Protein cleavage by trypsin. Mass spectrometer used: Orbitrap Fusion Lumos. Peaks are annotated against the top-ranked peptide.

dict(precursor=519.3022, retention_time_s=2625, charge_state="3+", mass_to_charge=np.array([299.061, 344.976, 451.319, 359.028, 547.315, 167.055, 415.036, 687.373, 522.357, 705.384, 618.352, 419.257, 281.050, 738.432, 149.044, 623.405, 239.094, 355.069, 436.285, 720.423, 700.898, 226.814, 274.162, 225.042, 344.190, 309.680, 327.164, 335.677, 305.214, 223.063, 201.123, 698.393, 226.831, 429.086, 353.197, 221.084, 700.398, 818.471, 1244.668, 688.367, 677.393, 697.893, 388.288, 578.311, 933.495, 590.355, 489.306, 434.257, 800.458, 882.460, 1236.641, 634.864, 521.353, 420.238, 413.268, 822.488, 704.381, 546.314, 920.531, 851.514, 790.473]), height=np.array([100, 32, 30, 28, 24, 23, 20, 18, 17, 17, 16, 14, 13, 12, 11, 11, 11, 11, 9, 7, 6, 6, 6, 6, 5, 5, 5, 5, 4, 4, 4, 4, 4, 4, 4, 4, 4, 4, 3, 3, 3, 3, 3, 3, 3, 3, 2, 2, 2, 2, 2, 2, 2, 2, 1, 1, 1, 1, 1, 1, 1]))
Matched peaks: tag ion (305.21) | b1 (419.26) | y1 (451.32) | y2 (522.36) | b2 (547.32) | a3 (590.36) | b3 (618.35) | y3 (623.41) | a4 (677.39) | b4-H2O (687.37) | b4 (705.38) | y4-H2O (720.42) | y4 (738.43) | a5 (790.47) | b5-H2O (800.46) | b5 (818.47) | y5 (851.51) | y6-H2O (920.53) | b6 (933.50)
Proposed peptides:
* (+304.21)-NQASLDTAK(+304.21) [0.99]
Precursor error: -1.0 ppm | Share of listed intensity explained: 34% | Backbone bonds with an ion: 8 of 8 | Stretches of unproven order: none